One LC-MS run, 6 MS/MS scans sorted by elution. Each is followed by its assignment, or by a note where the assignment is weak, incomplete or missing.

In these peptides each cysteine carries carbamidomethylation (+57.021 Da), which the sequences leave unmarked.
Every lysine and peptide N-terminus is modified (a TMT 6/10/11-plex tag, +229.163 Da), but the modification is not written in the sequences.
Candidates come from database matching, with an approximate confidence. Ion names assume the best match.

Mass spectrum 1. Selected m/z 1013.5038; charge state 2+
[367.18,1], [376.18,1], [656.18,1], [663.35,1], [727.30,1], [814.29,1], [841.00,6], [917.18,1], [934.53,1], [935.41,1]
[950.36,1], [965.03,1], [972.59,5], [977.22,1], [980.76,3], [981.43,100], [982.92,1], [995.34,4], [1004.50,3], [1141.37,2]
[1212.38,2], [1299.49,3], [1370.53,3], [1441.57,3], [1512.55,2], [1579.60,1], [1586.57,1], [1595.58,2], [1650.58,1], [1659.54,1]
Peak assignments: {"y1": 376.18, "b4": 656.18, "b5": 727.30, "b6": 814.29, "y6-NH3": 995.34, "prec-H2O^2": 1004.50, "y9": 1299.49, "y10": 1370.53, "y11": 1441.57, "y12": 1512.55, "b12": 1579.60, "b13": 1650.58}
Best candidate: HM[Oxidation]AAASAECQNYAK
Assignment confidence: 90%
Calculated monoisotopic mass: 2024.9814 Da | Taxon: Homo sapiens

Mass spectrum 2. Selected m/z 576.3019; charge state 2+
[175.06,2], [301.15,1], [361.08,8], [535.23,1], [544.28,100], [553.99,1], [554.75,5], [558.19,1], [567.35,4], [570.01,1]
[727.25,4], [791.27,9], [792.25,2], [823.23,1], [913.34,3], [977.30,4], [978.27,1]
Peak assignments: {"y1": 175.06, "a1": 301.15, "y3": 361.08, "prec-H2O^2": 567.35, "b5": 791.27, "b5+i": 792.25, "b7": 977.30, "b7+i": 978.27}
Best candidate: VM[Oxidation]VTDADR
Assignment confidence: 90%
Calculated monoisotopic mass: 1150.5855 Da | Taxon: Homo sapiens

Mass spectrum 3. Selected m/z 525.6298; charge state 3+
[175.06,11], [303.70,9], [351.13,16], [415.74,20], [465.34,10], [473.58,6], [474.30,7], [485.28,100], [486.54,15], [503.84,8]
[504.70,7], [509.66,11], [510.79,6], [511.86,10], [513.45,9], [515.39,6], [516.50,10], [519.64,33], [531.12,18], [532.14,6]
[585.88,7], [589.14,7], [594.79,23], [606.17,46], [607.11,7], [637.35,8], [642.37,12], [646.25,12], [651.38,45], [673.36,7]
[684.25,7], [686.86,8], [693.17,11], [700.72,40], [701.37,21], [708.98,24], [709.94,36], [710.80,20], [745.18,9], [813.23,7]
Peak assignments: {"y1": 175.06, "b4^2": 351.13, "b5^2": 415.74, "b6^2": 465.34, "y4": 474.30, "prec-H2O^3": 519.64, "y5": 531.12, "y5+i": 532.14, "b9-H2O^2": 585.88, "b9^2": 594.79, "b10-H2O^2": 642.37, "y6": 646.25, "b10^2": 651.38, "a4": 673.36, "b4-NH3": 684.25, "b11^2": 700.72, "b4": 701.37, "y7": 745.18}
Best candidate: SRVEEVDGSLVR
Assignment confidence: 99%
Calculated monoisotopic mass: 1573.8627 Da | Taxon: Homo sapiens

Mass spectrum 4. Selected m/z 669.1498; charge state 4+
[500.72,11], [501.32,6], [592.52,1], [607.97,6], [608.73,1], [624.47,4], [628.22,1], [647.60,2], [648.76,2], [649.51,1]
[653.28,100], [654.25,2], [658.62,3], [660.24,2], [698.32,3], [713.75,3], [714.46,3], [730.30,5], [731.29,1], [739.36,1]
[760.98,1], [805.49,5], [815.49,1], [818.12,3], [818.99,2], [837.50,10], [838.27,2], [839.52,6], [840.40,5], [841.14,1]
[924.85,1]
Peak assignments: {"y5^2": 500.72, "y7^2": 607.97, "b7^2": 624.47, "b9^2": 730.30, "b11^2": 837.50}
Best candidate: VEGEM[Oxidation]KVPDVDIKGPK
Assignment confidence: 90%
Calculated monoisotopic mass: 2672.5594 Da | Taxon: Homo sapiens

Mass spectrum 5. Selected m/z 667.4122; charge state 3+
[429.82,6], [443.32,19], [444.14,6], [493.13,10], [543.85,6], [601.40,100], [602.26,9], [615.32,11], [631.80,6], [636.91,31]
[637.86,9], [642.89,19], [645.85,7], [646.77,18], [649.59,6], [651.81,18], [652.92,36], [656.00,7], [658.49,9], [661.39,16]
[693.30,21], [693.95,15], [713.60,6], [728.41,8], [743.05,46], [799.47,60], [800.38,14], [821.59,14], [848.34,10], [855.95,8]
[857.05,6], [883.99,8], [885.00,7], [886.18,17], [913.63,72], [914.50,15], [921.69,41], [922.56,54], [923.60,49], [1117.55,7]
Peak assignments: {"b6^2": 543.85, "b7^2": 601.40, "y5": 615.32, "b8^2": 636.91, "prec-H2O^3": 661.39, "b9^2": 693.30, "y6": 728.41, "b10^2": 743.05, "y7 or b11^2": 799.47, "y13^2": 821.59, "b12^2": 855.95, "b13^2": 913.63}
Best candidate: EGLKVTDAIVLLDR
Assignment confidence: 99%
Calculated monoisotopic mass: 1999.2083 Da | Taxon: Homo sapiens

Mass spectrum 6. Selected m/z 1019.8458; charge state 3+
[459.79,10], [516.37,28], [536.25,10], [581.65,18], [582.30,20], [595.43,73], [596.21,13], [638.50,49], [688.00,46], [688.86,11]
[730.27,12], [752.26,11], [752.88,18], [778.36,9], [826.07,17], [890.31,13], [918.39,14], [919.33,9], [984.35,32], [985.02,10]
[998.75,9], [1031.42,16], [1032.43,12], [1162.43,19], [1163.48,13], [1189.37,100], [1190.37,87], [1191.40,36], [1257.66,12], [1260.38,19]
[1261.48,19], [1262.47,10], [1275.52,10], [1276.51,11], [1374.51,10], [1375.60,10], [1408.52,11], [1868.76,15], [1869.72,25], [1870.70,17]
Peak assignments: {"b8^2": 459.79, "b9^2": 516.37, "y2": 536.25, "b10^2": 581.65, "y7^2 or y12^3": 595.43, "b11^2": 638.50, "b12^2": 688.00, "y4": 730.27, "b13^2": 752.88, "b14^2": 826.07, "y5": 890.31, "b8": 918.39, "b8+i": 919.33, "b9": 1031.42, "b9+i": 1032.43, "b10": 1162.43, "b10+i": 1163.48, "y7": 1189.37, "y7+i": 1190.37, "y8": 1260.38, "b11": 1275.52, "b12": 1374.51, "b12+i": 1375.60, "b16": 1868.76}
Best candidate: ISDTGSAGLMLVEFFAPW[Oxidation]CGHCK
Assignment confidence: 80%
Other candidates: ISDTGSAGLMLVEFFAP[Oxidation]WCGHCK, 10%
Taxon: Homo sapiens

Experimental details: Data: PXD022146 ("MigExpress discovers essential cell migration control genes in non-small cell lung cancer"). The sample comes from Homo sapiens. Conditions of this sample: material: cultured cells (cell lysate); medium: RPMI with 10% FBS. Proteins were cut into peptides with trypsin. Spectra were recorded on Orbitrap Fusion Lumos using CID fragmentation. Fragments were measured at unit resolution, so match them within 0.5 m/z.